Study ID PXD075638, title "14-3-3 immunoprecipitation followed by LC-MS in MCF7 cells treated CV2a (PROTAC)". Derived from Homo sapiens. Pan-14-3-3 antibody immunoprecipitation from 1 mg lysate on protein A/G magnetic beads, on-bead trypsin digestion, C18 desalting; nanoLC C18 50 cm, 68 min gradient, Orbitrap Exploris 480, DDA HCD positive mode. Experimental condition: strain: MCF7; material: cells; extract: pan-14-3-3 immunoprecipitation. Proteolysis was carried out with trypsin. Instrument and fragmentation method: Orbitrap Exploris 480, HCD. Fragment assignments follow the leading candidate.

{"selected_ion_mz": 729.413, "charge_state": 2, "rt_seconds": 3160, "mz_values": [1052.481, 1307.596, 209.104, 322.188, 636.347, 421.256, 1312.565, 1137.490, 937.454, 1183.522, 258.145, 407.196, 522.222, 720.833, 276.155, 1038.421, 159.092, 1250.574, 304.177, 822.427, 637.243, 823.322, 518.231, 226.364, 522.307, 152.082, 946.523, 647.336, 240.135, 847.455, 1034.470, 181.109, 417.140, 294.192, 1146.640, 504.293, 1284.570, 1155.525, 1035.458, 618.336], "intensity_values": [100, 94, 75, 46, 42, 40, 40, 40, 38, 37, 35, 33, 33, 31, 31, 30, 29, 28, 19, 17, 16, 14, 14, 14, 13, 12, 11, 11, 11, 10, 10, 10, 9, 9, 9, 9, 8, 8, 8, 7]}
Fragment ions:
647.34 y6+
847.46 y8+
946.52 y9+
1146.64 y11+
Rank 1: TPLSIVSLPQSSTK
P(correct): 90%
Mods: none
Calculated mass: 1456.8137 Da
Matched intensity: 4%
Protein: GAS2-like protein 3 (GAS2L3, Q86XJ1)
Species: Homo sapiens
Observed mass: 1456.811 Da
Order not fixed by the main ion series: T1-L3, S4-I5, S7-L8, P9-K14